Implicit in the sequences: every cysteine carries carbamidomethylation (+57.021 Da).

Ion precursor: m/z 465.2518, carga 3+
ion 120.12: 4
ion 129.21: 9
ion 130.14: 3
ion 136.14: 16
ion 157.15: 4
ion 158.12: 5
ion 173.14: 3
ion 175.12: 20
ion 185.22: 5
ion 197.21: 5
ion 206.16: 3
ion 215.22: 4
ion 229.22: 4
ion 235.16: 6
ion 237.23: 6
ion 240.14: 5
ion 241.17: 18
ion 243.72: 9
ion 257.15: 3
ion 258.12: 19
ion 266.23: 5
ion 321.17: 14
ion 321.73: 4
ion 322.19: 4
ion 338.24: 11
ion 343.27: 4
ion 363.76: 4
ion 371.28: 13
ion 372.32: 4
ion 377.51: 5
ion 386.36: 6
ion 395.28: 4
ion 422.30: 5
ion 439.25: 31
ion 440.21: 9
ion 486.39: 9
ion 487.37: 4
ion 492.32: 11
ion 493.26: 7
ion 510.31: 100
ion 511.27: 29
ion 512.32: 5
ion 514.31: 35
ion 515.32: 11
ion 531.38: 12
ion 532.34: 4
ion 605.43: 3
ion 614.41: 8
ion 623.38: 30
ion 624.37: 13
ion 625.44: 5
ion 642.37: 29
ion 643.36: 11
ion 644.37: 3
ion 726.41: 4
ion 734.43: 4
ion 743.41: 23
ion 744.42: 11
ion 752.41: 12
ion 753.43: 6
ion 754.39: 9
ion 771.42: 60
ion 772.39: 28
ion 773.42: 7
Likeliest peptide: TRLE(+14.02)QEIATYR
Estimated confidence: 90%
Mods: methylation on E4
Calculated mass: 1392.7361 Da
Intensity explained: 72%
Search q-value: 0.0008
Precursor neutral mass: 1392.734 Da
Assigned peaks: y4 510.31 | b6 771.42 | b4 514.31 | y3 439.25 | y5 623.38 | b5 642.37 | y4 isotope 511.27 | b6 isotope 772.39 | y1 175.12 | b2 258.12 | b2-NH3 241.17 | Y immonium 136.14 | y2-NH3 321.17 | b3 371.28 | y6 752.41 | y2 338.24 | b5 isotope 643.36 | b4 isotope 515.32 | y4-H2O 492.32 | b6-NH3 754.39 | y3 isotope 440.21 | b6++ 386.36 | y1-NH3 158.12 | b2-H2O 240.14 | y6-H2O 734.43 | y1-H2O 157.15 | b5++ 321.73 | b3 isotope 372.32 | a3 343.27

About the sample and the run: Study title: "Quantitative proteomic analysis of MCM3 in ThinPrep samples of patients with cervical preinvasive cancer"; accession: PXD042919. Sample from Homo sapiens. The sample: material: cervical cytology cells (ThinPrep liquid-based sample); method: Orbitrap Fusion, DDA. Enzymatic digestion was performed using trypsin. Fragments were measured at unit resolution, so match them within 0.5 m/z.